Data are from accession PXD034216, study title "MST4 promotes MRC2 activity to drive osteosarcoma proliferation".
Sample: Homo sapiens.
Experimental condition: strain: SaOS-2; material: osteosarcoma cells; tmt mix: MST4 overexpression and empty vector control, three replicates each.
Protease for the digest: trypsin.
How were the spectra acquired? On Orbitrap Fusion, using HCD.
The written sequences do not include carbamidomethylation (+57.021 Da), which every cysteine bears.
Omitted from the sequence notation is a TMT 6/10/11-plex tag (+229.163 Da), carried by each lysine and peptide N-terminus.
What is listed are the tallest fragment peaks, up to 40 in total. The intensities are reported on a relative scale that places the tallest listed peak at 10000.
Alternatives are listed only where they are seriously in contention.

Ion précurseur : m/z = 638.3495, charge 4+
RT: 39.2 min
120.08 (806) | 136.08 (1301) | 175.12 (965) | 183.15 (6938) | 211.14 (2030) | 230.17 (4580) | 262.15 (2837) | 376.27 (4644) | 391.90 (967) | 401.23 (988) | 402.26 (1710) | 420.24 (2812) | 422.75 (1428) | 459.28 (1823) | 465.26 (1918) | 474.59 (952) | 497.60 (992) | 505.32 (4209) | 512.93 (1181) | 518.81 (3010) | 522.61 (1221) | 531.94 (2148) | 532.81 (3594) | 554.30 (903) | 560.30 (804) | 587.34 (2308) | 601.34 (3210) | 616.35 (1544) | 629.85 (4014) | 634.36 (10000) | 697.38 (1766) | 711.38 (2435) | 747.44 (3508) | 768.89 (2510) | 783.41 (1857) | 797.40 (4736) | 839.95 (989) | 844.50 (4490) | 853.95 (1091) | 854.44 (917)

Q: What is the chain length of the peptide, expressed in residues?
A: 16 residues.

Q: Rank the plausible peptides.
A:
1. TKDNFHGYN(+0.98)GIPIEEK (very strong)

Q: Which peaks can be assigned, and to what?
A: 376.27 -> y1; 505.32 -> y2; 634.36 -> y3; 747.44 -> y4; 844.50 -> y5; 422.75 -> y5++; 402.26 -> b3++; 459.28 -> b4++; 532.81 -> b5++; 601.34 -> b6++; 401.23 -> b6+++; 629.85 -> b7++; 420.24 -> b7+++; 711.38 -> b8++; 474.59 -> b8+++; 768.89 -> b9++; 512.93 -> b9+++; 797.40 -> b10++; 531.94 -> b10+++; 853.95 -> b11++; 616.35 -> y3-H2O; 183.15 -> int. IP-CO; 211.14 -> int. IP; 120.08 -> immonium F; 136.08 -> immonium Y; 230.17 -> cleaved tag